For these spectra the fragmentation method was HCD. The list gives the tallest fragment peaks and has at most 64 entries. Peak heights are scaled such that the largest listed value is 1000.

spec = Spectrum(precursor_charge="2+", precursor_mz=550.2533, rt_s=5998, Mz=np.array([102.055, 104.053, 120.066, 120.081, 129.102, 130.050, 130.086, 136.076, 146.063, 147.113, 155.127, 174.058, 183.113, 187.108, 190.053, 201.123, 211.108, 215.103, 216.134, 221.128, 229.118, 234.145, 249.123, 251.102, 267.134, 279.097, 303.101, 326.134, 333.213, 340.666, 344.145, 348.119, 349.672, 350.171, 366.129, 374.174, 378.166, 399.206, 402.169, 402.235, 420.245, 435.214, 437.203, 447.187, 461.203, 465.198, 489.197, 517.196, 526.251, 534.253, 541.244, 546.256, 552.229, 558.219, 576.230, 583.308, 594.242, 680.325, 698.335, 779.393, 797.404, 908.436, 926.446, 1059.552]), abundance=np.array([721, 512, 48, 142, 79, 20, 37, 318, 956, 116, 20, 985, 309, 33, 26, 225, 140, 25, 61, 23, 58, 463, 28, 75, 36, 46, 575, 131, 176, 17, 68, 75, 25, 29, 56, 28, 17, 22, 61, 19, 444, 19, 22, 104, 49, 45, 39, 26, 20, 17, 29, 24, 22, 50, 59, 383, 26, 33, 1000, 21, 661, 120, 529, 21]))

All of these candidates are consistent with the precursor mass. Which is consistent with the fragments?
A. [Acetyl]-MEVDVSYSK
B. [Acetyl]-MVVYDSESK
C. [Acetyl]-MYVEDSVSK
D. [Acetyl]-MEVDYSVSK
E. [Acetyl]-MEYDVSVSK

Which one? D, [Acetyl]-MEVDYSVSK. Matched fragment ions of the b and y series: 12 for A, 4 for B, 6 for C, 14 for D and 9 for E.

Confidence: 0.99
Matched peaks:
m/z 147.11: y(1)
m/z 234.15: y(2)
m/z 333.21: y(3)
m/z 420.25: y(4)
m/z 583.31: y(5)
m/z 698.34: y(6)
m/z 349.67: y(6)^2
m/z 797.40: y(7)
m/z 399.21: y(7)^2
m/z 926.45: y(8)
m/z 174.06: b(1)
m/z 303.10: b(2)
m/z 402.17: b(3)
m/z 517.20: b(4)
m/z 129.10: y(1)-18
m/z 130.09: y(1)-17
m/z 216.13: y(2)-18
m/z 402.24: y(4)-18
m/z 680.33: y(6)-18
m/z 340.67: y(6)-18^2
m/z 779.39: y(7)-18
m/z 908.44: y(8)-18
m/z 146.06: a(1)
m/z 374.17: a(3)
m/z 489.20: a(4)
m/z 541.24: precursor-18^2
m/z 187.11: int. SV
m/z 201.12: int. EV-28
m/z 211.11: int. EV-18
m/z 215.10: int. VD
m/z 229.12: int. EV
m/z 251.10: int. YS
m/z 279.10: int. DY
m/z 326.13: int. EVD-18
m/z 344.15: int. EVD
m/z 348.12: int. DYS-18
m/z 350.17: int. YSV
m/z 366.13: int. DYS
m/z 378.17: int. VDY
m/z 437.20: int. YSVS
m/z 465.20: int. VDYS
m/z 102.06: Imm-E
m/z 104.05: Imm-M
m/z 136.08: Imm-Y